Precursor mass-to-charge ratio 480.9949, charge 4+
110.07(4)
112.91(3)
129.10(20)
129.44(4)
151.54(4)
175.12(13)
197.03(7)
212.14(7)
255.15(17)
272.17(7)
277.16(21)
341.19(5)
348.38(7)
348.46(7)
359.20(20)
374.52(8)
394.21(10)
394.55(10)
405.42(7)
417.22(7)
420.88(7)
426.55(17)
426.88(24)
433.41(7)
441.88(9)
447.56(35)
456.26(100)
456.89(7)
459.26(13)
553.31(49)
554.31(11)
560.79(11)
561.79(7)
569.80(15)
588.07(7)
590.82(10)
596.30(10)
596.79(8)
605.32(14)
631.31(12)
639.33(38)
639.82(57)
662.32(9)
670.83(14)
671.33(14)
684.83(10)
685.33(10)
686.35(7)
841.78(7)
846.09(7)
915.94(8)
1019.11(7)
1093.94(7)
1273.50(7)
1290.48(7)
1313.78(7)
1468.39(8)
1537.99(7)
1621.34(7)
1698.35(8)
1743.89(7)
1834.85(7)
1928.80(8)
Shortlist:
  SSRKPSSHRNAC(cam)PPSPR (confidence 90%)
Mods: carbamidomethylation on C12
Elemental formula: C77H129N31O25S
Monoisotopic mass: 1919.9497 Da
Error: +0.4 ppm
Explained intensity: 34%
Bonds covered: 7 of 16
Neutral mass: 1919.950 Da
Residues the ladder does not order: S1-K4, P5-S7, H8-C12
Ion assignments:
110.07 → imm(H)
175.12 → y1
255.15 → y2-NH3
272.17 → y2
277.16 → y5^2
359.20 → y3
456.26 → y4
456.89 → b12^3
459.26 → b4
553.31 → y5
560.79 → b10-NH3^2
596.30 → y10^2
684.83 → b12^2

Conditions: Experimental condition: run type: standard. These are HCD spectra. Sample: chemically synthesised peptides.